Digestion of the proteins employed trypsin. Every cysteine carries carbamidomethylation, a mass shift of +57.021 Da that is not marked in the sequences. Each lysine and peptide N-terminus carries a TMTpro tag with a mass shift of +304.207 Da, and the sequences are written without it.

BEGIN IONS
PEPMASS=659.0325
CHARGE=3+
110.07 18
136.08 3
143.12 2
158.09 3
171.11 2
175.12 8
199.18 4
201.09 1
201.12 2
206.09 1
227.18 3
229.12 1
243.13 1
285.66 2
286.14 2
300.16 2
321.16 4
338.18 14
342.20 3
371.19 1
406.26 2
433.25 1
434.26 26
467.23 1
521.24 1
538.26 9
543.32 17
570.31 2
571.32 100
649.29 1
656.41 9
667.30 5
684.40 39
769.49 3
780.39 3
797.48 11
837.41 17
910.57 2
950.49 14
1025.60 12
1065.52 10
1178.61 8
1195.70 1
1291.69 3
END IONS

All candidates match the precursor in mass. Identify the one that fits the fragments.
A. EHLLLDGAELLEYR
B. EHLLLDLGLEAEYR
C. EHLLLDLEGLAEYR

B, that is, EHLLLDLGLEAEYR. Totals of matched b and y ions: 13 for A, 18 for B and 15 for C.

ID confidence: high, 99%
Ion assignments:
110.07: Imm-H
136.08: Imm-Y
143.12: internal LG-CO
158.09: y1-NH3
171.11: internal LG
175.12: y1
199.18: internal LL-CO
201.09: internal EA
201.12: internal LD-CO
227.18: internal LL
229.12: internal LD
243.13: internal LE
286.14: internal DLG
300.16: internal GLE
321.16: y2-NH3
338.18: y2
342.20: internal LLD
371.19: internal GLEA
406.26: a1
434.26: b1
467.23: y3
521.24: y4-NH3
538.26: y4
543.32: a2
571.32: b2
649.29: y5-H2O
656.41: a3
667.30: y5
684.40: b3
769.49: a4
780.39: y6
797.48: b4
837.41: y7
910.57: b5
950.49: y8
1025.60: b6
1065.52: y9
1178.61: y10
1195.70: b8
1291.69: y11